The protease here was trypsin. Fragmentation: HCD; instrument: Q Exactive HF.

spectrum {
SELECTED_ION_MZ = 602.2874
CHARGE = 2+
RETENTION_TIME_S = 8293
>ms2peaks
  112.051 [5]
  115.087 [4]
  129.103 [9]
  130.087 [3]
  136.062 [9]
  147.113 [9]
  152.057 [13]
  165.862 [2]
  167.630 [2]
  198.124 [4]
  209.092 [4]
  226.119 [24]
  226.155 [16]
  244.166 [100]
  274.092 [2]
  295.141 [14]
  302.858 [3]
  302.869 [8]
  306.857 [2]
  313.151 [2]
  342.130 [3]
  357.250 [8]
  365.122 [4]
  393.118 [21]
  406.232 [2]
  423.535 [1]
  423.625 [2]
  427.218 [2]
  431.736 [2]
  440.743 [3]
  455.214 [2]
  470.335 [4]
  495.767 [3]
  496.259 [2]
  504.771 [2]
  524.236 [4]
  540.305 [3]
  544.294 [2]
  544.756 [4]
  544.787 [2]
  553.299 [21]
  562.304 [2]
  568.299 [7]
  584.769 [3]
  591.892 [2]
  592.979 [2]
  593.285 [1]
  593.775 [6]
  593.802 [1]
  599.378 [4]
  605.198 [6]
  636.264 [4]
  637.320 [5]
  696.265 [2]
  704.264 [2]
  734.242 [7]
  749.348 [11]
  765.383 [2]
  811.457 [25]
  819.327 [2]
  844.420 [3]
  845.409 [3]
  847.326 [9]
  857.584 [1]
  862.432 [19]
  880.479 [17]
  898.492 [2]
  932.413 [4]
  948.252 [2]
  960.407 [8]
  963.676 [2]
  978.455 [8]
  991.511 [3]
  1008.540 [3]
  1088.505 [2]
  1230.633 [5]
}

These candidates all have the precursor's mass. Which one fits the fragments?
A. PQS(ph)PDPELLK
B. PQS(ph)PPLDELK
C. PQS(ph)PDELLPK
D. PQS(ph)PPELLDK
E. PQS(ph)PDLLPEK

C - PQS(ph)PDELLPK.

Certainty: confident
Ion assignments: 129.103 -> y1-H2O, 130.087 -> y1-NH3, 147.113 -> y1, 198.124 -> a2, 209.092 -> b2-NH3, 226.119 -> b2, 226.155 -> y2-H2O, 244.166 -> y2, 295.141 -> b3-H3PO4, 342.130 -> internal-PDE, 357.250 -> y3, 365.122 -> a3, 393.118 -> b3, 406.232 -> y7²⁺, 440.743 -> y8-H3PO4²⁺, 455.214 -> internal-PDEL, 470.335 -> y4, 504.771 -> y9-H3PO4²⁺, 544.756 -> y9-H2O²⁺, 553.299 -> precursor-H3PO4²⁺, 568.299 -> internal-PDELL, 593.285 -> precursor-H2O²⁺, 593.775 -> precursor-NH3²⁺, 599.378 -> y5, 605.198 -> b5, 636.264 -> b6-H3PO4, 734.242 -> b6, 749.348 -> b7-H3PO4, 811.457 -> y7, 819.327 -> a7, 847.326 -> b7, 862.432 -> b8-H3PO4, 880.479 -> y8-H3PO4, 932.413 -> a8, 960.407 -> b8, 978.455 -> y8, 1008.540 -> y9-H3PO4, 1088.505 -> y9-H2O